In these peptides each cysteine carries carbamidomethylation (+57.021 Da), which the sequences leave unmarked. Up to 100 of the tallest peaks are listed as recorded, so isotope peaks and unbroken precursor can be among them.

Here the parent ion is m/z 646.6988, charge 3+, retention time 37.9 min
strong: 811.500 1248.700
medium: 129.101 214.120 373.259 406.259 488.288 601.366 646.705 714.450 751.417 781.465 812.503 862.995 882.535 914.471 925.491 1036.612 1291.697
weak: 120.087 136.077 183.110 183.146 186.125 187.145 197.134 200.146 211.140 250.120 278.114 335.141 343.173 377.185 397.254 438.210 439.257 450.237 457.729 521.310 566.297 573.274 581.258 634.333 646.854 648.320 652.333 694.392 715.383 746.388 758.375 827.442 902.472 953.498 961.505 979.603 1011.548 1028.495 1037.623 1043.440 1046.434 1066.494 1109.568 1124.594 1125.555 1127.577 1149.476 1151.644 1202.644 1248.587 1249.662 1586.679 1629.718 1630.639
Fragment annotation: y3+ = 373.259, y4+ = 488.288, y5+ = 601.366, y6+ = 714.450, y7+ = 811.500, y7++ = 406.259, y8+ = 882.535, y9+ = 979.603, y10+ = 1036.612, y11+ = 1151.644, y12+ = 1248.700, y15++ = 781.465, y15+++ = 521.310, y16++ = 862.995, b2+ = 214.120, b3+ = 377.185, b8+ = 902.472, b11+ = 1127.577, y7-H2O++ = 397.254, b11-H2O+ = 1109.568, a2+ = 186.125, precursor+++ = 646.705, int NY-CO = 250.120, int NY = 278.114, int PIID = 439.257, imm Y = 136.077, y7+ iso1 = 812.503, y10+ iso1 = 1037.623
Putative peptide: VNYGKKPDGPAPIIDVVR
Confidence: almost certain
Modifications: none; Molecular formula: C88H144N24O25; Precursor mass error: +0.6 ppm; Bond coverage: 12 of 17; Precursor neutral mass: 1937.075 Da; Order not shown by the fragments: V1-N2, G4-K6, V16-R18

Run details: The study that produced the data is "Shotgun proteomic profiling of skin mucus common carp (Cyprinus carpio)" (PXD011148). organism=Cyprinus carpio. Experimental condition: material: skin mucus; treatment: non-exposed control; group: non-exposed control. The digest was prepared with trypsin. The spectra were recorded on TripleTOF 5600.